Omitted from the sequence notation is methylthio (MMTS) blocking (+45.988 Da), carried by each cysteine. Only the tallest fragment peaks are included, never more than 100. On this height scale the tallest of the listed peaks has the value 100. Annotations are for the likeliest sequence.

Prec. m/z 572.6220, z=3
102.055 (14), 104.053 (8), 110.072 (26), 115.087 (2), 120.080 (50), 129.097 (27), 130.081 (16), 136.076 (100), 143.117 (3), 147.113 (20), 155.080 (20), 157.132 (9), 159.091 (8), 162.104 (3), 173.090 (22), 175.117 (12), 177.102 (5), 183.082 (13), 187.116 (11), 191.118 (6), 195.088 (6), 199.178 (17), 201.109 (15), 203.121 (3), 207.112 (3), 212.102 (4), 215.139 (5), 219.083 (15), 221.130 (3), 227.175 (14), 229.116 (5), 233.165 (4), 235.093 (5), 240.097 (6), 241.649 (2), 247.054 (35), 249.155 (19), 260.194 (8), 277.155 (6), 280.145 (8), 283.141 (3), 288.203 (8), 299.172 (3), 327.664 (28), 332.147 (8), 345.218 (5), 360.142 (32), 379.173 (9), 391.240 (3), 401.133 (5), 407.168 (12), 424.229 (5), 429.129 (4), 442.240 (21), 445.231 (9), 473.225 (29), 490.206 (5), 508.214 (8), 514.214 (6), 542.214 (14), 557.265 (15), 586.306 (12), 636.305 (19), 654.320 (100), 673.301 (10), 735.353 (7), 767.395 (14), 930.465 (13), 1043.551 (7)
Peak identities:
| m/z | ion |
|---|---|
| 147.113 | y1 +K |
| 442.240 | y4 +GHT |
| 557.265 | y5 +D |
| 654.320 | y6 +P |
| 327.664 | y6(2+) |
| 767.395 | y7 +I |
| 930.465 | y8 +Y |
| 1043.551 | y9 +I |
| 673.301 | b6 |
| 424.229 | y4-H2O |
| 636.305 | y6-H2O |
| 429.129 | b4-H2O |
| 542.214 | b5-H2O |
| 102.055 | a1 |
| 173.090 | a2 |
| 195.088 | internal-GH |
| 199.178 | internal-IL-CO |
| 227.175 | internal-IL |
| 247.054 | internal-PC |
| 277.155 | internal-IY |
| 360.142 | internal-PCI |
| 407.168 | internal-PDGH |
| 473.225 | internal-PCIL |
| 508.214 | internal-PDGHT |
| 586.306 | internal-PCILI |
| 110.072 | imm H |
| 136.076 | imm Y |
Top hit: EAPCILIYIPDGHTK
Assignment confidence: 99%
Next best: n/a
PTMs: only the fixed ones
Precursor mass error: +1.1 ppm
Matched intensity: 62%
Precursor neutral mass: 1714.844 Da
Residues whose order the peaks leave open: E1-L6, G12-T14

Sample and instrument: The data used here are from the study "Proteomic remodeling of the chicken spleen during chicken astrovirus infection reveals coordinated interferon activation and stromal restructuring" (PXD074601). Source species: Gallus gallus. Experimental condition: strain: specific-pathogen-free White Leghorn; material: spleen; time: 4 days post-infection. Peptides were produced with trypsin as the protease. These spectra were measured on Q Exactive.